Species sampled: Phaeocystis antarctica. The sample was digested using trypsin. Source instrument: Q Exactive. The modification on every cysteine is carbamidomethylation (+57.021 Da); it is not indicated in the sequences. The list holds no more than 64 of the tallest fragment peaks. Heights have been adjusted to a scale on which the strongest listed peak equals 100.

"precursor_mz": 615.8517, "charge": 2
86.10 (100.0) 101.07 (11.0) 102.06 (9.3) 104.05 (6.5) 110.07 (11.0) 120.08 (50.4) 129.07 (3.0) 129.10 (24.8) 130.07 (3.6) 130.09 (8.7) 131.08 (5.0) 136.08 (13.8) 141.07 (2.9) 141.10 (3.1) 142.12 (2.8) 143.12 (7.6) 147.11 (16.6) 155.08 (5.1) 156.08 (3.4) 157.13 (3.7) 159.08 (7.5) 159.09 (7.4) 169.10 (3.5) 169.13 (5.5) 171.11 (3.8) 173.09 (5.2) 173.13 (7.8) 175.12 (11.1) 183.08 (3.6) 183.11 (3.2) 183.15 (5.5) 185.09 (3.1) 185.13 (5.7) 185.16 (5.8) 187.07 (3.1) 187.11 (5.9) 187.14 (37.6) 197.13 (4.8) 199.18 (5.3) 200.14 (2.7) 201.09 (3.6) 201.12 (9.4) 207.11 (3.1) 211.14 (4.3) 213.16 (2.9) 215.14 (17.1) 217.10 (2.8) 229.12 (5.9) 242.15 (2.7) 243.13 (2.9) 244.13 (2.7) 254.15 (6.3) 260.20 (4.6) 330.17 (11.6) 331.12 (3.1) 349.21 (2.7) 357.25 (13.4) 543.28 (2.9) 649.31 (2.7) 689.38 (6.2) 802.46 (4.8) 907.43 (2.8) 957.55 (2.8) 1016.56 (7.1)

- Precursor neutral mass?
  Multiplying (m/z − 1.00728) by 2 gives a neutral mass of 1229.689 Da.

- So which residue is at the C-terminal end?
  It is lysine (K).

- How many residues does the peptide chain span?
  11 amino acid residues.

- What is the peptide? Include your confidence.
  TLDVITNDVLK
Probability correct: 0.99

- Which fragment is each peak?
  86.10: immonium L/I
187.14: a2
129.10: y1-H2O
215.14: b2
147.11: y1
330.17: b3
130.09: y1-NH3
1016.56: y9
689.38: y6
802.46: y7
197.13: b2-H2O
260.20: y2
331.12: internal TND